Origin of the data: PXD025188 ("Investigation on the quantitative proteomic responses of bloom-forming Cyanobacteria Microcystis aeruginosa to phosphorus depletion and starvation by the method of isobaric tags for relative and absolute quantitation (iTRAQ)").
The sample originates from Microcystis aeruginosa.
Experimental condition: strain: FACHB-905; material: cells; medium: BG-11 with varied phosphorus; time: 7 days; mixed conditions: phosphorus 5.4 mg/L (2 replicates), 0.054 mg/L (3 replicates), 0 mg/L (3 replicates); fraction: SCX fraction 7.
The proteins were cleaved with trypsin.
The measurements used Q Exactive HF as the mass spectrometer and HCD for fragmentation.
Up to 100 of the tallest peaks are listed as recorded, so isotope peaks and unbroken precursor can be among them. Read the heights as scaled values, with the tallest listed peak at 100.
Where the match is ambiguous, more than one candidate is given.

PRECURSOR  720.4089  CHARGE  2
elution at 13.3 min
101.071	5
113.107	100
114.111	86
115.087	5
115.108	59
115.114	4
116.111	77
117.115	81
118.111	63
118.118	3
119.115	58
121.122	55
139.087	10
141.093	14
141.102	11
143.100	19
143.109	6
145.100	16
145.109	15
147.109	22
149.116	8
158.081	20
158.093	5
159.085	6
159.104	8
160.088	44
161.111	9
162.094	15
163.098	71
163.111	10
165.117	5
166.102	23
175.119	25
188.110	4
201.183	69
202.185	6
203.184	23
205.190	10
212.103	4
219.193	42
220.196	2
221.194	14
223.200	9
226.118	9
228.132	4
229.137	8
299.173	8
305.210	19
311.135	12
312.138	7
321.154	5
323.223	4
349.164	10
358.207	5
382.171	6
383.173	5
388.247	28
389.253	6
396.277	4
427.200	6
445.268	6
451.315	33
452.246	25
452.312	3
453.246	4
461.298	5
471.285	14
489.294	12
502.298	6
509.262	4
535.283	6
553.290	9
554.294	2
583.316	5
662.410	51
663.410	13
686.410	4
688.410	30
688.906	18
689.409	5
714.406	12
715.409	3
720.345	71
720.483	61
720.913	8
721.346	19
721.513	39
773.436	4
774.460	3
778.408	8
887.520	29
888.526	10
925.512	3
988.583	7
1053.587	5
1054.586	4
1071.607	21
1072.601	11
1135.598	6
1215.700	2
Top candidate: (+304.21)-M(+15.99)TPQPNK(+304.21)
Confidence: high
Modifications: an iTRAQ 8-plex tag on the N-terminus, oxidation on M1 and an iTRAQ 8-plex tag on K7; Elemental formula: C48[13C]14H106N16[15N]2O18S; Error: -2.2 ppm; Cleavages seen: 4 of 6; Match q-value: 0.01; From protein: Peroxiredoxin (MAE_36510, B0JNP3); Protein positions: 205-211; Organism: Microcystis aeruginosa; Precursor neutral mass: 1438.803 Da; Residues whose order the peaks leave open: P3-Q4, P5-N6
Peak labels:
451.315: y1
662.410: y3
887.520: y5
452.246: b1
553.290: b2
778.408: b4
773.436: y4-NH3
489.294: b2-CH4SO
535.283: b2-H2O
714.406: b4-CH4SO
688.410: precursor-CH4SO^2
101.071: Q immonium
305.210: whole tag
113.107: tag reporter
114.111: tag reporter
115.108: tag reporter
115.114: tag reporter
116.111: tag reporter
117.115: tag reporter
118.111: tag reporter
118.118: tag reporter
119.115: tag reporter
121.122: tag reporter
453.246: b1 isotope
554.294: b2 isotope
663.410: y3 isotope
688.906: precursor-CH4SO^2 isotope
689.409: precursor-CH4SO^2 2nd isotope
715.409: b4-CH4SO isotope
888.526: y5 isotope